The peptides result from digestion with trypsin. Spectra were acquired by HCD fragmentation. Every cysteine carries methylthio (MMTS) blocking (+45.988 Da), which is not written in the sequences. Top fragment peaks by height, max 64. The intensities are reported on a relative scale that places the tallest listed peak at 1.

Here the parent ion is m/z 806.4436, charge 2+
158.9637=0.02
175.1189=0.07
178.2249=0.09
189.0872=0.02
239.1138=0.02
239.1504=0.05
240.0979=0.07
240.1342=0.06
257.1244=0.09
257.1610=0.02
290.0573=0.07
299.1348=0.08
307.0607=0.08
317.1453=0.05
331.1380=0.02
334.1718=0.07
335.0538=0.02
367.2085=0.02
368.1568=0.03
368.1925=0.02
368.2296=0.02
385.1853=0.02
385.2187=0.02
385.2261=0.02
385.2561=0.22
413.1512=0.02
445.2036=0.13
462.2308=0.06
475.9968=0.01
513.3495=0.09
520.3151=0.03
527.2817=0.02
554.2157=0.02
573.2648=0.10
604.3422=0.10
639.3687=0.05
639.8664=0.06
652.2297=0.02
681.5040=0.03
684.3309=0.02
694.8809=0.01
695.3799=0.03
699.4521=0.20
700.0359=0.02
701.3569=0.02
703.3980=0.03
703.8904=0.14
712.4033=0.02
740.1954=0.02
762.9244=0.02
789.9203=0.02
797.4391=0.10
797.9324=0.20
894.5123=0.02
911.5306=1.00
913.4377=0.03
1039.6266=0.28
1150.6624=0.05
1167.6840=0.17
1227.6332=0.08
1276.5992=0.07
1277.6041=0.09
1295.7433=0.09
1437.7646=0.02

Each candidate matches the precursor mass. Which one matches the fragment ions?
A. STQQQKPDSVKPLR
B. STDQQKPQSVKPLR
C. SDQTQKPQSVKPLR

A, sequence STQQQKPDSVKPLR. b and y ion matches: 19 for A, 10 for B and 8 for C.

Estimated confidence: firm, 99%
Fragment annotation: 175.1189 [y1], 189.0872 [b2], 257.1244 [QQ internal], 257.1610 [QK internal], 299.1348 [b3-H2O], 317.1453 [b3], 368.2296 [y3-NH3], 385.1853 [QQQ internal], 385.2187 [QQK internal], 385.2561 [y3], 445.2036 [b4], 513.3495 [y4], 520.3151 [y9²⁺], 527.2817 [PDSVK internal], 573.2648 [b5], 639.3687 [y11-H2O²⁺], 639.8664 [y11-NH3²⁺], 684.3309 [b6-NH3], 699.4521 [y6], 701.3569 [b6], 703.3980 [y12-H2O²⁺], 703.8904 [y12-NH3²⁺], 712.4033 [y12²⁺], 762.9244 [y13²⁺], 797.4391 [parent-H2O²⁺], 797.9324 [parent-NH3²⁺], 894.5123 [y8-NH3], 911.5306 [y8], 913.4377 [b8], 1039.6266 [y9], 1150.6624 [y10-NH3], 1167.6840 [y10], 1227.6332 [b11], 1295.7433 [y11], 1437.7646 [b13]